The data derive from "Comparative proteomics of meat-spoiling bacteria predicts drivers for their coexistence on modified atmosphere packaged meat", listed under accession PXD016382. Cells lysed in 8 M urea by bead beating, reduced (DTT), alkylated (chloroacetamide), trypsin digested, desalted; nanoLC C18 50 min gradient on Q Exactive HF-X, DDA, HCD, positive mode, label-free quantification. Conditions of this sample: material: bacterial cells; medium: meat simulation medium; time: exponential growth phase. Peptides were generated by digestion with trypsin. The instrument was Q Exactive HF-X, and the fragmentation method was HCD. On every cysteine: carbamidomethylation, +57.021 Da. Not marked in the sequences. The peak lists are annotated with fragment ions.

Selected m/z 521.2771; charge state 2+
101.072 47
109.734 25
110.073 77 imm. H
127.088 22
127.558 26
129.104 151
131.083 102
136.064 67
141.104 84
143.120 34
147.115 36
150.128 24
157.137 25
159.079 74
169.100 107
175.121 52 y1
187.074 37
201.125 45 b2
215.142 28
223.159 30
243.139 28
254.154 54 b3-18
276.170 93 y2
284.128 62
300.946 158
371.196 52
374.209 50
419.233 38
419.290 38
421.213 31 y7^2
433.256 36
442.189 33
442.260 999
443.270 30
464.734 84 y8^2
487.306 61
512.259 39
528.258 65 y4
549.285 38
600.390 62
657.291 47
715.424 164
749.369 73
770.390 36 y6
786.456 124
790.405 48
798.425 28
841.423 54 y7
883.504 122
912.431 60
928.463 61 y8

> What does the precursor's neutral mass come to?
By the relation M = (m/z − 1.00728) × 2, M is 1040.540 Da.

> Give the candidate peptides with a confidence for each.
- ISAIEHDTR [0.99]